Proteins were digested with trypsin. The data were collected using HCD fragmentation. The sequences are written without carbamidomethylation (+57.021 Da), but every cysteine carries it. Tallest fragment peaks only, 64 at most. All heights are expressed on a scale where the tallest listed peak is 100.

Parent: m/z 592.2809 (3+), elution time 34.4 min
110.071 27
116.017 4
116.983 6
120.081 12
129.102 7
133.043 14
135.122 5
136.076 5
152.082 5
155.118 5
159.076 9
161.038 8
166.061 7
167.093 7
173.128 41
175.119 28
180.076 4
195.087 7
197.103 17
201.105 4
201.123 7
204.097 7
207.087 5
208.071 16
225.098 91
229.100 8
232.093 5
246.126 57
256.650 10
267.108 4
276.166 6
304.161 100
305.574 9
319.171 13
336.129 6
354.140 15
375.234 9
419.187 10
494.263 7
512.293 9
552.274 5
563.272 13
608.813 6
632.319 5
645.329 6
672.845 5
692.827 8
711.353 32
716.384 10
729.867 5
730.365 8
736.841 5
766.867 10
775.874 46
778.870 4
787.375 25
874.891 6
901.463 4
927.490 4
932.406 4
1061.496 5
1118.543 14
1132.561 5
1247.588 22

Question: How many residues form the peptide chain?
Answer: It has 15 residues.

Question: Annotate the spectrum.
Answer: 110.071: immonium H | 120.081: immonium F | 159.076: internal-GT | 175.119: y1 | 197.103: a2 | 207.087: b2-H2O | 225.098: b2 | 267.108: internal-HE | 304.161: y2 | 336.129: b3-H2O | 354.140: b3 | 419.187: y3 | 494.263: y8++ | 563.272: y14+++ | 632.319: y10++ | 711.353: y12++ | 766.867: y13-H2O++ | 775.874: y13++

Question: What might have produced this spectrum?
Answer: SHEGTFEAIRLDDER [99%]